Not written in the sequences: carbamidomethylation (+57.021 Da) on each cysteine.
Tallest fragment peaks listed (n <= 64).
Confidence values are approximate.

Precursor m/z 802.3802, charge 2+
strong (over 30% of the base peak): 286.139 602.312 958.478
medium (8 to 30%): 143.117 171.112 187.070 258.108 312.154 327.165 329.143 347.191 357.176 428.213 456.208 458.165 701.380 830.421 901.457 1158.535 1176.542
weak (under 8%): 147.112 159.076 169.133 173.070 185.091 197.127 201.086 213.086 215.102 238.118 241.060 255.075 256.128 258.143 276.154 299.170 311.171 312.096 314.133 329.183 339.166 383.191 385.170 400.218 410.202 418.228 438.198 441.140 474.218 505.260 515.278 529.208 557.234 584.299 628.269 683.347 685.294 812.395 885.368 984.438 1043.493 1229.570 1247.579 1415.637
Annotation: y(1) +K (147.112) | y(2) +E (276.154) | y(3) +A (347.191) | y(4) +A (418.228) | y(5) +S (505.260) | y(6) +P (602.312) | y(7) +V (701.380) | y(8) +E (830.421) | y(9) +A (901.457) | y(10) +G (958.478) | y(11) +W(+31.99) (1176.542) | y(12) +A (1247.579) | b(2) +AV (171.112) | b(3) +D (286.139) | b(4) +A (357.176) | b(5) +A (428.213) | y(3)-H2O (329.183) | y(4)-H2O (400.218) | y(6)-H2O (584.299) | y(11)-H2O (1158.535) | y(12)-H2O (1229.570) | y(14)-H2O (1415.637) | b(4)-H2O (339.166) | b(5)-H2O (410.202) | b(6)-H2O (628.269) | b(7)-H2O (685.294) | b(9)-H2O (885.368) | b(10)-H2O (984.438) | a(2) (143.117) | a(3) (258.143) | int(SA) (159.076) | int(VP-CO) (169.133) | int(PS) (185.091) | int(DA) (187.070) | int(VP) (197.127) | int(AE) (201.086) | int(VD) (215.102) | int(PSA-H2O) (238.118) | int(PSA) (256.128) | int(DAA) (258.108) | int(PSAA) (327.165) | int(PSAAE) (456.208)
Suggested sequence: AVDAAW(+31.99)GAEVPSAAEK
Confidence: 0.90
Modifications: dioxidation on W6
Formula: C69H106N18O26
Calculated mass: 1602.7526 Da
Error: -4.2 ppm
Matched intensity: 84%
Neutral mass: 1602.746 Da
Residues the ladder does not order: A1-V2

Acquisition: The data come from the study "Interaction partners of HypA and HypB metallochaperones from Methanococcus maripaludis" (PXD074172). Sample from Methanococcus maripaludis. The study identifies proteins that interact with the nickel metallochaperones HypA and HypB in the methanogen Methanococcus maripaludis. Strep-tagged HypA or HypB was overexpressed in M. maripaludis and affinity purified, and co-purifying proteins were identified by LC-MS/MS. Conditions of this sample: material: Strep-Tactin affinity-purified protein complexes. Protein cleavage by trypsin. The mass spectrometer was Orbitrap Fusion Lumos.